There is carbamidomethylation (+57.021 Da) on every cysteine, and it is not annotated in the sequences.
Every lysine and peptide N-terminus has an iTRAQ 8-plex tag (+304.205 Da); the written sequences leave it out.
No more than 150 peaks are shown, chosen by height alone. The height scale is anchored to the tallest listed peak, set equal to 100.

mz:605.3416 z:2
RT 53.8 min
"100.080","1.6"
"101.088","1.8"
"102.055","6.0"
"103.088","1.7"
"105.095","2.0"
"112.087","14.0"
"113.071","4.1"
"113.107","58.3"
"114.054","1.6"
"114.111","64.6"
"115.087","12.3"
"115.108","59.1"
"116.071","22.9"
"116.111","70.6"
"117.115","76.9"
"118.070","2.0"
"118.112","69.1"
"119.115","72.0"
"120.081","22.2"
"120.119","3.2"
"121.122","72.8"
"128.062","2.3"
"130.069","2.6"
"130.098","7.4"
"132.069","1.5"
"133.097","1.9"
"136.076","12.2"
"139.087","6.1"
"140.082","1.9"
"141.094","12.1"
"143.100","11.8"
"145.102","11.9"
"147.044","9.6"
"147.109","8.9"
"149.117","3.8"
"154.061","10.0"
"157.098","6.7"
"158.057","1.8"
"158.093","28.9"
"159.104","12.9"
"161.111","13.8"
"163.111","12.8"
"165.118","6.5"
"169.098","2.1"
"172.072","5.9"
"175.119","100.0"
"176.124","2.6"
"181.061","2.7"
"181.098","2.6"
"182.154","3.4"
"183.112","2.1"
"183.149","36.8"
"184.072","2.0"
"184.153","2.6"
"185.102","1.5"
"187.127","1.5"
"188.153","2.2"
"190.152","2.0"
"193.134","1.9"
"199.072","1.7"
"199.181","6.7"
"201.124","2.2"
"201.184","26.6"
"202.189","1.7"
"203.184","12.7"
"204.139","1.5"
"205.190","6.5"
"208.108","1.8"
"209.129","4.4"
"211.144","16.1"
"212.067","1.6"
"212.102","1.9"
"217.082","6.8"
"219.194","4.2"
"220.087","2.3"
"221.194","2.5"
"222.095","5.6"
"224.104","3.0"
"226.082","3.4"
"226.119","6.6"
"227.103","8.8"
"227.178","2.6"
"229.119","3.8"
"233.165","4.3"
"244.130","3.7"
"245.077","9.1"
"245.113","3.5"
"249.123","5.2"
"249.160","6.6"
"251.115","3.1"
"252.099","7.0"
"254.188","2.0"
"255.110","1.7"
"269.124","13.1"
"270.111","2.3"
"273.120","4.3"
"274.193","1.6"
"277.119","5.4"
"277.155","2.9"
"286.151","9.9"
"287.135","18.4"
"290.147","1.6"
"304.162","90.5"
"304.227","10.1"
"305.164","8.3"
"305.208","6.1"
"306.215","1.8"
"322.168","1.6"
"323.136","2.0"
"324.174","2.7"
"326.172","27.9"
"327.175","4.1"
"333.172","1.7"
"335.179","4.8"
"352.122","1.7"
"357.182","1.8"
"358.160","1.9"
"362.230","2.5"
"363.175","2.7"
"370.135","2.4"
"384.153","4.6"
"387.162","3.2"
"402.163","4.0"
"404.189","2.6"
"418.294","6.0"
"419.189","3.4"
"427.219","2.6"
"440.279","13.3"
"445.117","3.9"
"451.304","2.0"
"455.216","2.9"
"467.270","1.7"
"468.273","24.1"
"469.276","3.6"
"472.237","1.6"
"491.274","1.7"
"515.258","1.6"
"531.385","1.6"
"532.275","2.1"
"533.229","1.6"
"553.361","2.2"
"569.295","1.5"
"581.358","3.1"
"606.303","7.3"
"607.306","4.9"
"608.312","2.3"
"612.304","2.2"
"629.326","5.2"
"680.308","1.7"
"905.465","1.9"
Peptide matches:
#1 YLPLDER | 99%
PTMs: only the fixed ones
Molecular formula: C48[13C]7H88N13[15N]O16
Calculated monoisotopic mass: 1208.6708 Da
Share of listed intensity explained: 62%
Bond coverage: 6 of 6
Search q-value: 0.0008
Measured neutral mass: 1208.669 Da
Stretches of unproven order: none
Ion assignments:
ion	m/z
y1+	175.119
y2+	304.162
y3+	419.189
y4+	532.275
y5+	629.326
b1+	468.273
b2+	581.358
y1-NH3+	158.093
y2-H2O+	286.151
y2-NH3+	287.135
y3-NH3+	402.163
y5-NH3+	612.304
a1+	440.279
a2+	553.361
internal PLD	326.172
internal LDE	358.160
internal PLDE	455.216
immonium E	102.055
immonium R-NH3	112.087
immonium Y	136.076
whole tag	305.208
reporter	113.107
reporter	114.111
reporter	115.108
reporter	116.111
reporter	117.115
reporter	118.112
reporter	119.115
reporter	120.119
reporter	121.122
y1+ iso1	176.124
y2+ iso1	305.164
whole tag iso1	306.215
internal PLD iso1	327.175
b1+ iso1	469.276

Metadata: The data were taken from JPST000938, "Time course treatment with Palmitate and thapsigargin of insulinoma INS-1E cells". The sample was obtained from Rattus rattus. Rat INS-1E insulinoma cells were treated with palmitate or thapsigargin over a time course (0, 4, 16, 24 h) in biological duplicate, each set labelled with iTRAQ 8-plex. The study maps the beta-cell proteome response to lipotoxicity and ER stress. Experimental condition: material: INS-1E insulinoma cells; strain: INS-1E. Proteins were proteolysed with trypsin. The instrument was LTQ Orbitrap Velos, and the fragmentation method was HCD.